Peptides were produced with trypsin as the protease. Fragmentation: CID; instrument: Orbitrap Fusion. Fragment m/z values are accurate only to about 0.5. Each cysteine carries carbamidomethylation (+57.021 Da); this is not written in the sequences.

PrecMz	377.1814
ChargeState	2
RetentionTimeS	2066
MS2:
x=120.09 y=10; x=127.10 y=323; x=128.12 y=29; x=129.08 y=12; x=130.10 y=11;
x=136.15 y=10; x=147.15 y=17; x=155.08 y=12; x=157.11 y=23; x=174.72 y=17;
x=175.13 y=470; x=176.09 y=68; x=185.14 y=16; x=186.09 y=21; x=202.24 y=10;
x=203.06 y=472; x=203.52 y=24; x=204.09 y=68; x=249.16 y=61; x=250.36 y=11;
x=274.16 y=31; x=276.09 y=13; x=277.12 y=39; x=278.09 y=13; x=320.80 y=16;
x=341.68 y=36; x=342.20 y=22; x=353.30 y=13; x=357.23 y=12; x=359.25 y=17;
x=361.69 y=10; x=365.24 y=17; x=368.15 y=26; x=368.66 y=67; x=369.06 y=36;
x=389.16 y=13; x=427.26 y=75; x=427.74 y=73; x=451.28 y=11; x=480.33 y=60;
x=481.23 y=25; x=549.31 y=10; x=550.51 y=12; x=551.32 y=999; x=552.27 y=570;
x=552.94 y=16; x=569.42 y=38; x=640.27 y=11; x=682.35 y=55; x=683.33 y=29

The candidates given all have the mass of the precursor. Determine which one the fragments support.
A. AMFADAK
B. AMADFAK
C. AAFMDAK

Option B. Ion types: b and y; matched: 7 for A, 10 for B and 3 for C.

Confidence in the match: high, 95%
Peak assignments:
175.13  a2+
203.06  b2+
274.16  b3+
341.68  y6++
480.33  y4+
481.23  y4+ iso1
551.32  y5+
682.35  y6+
683.33  y6+ iso1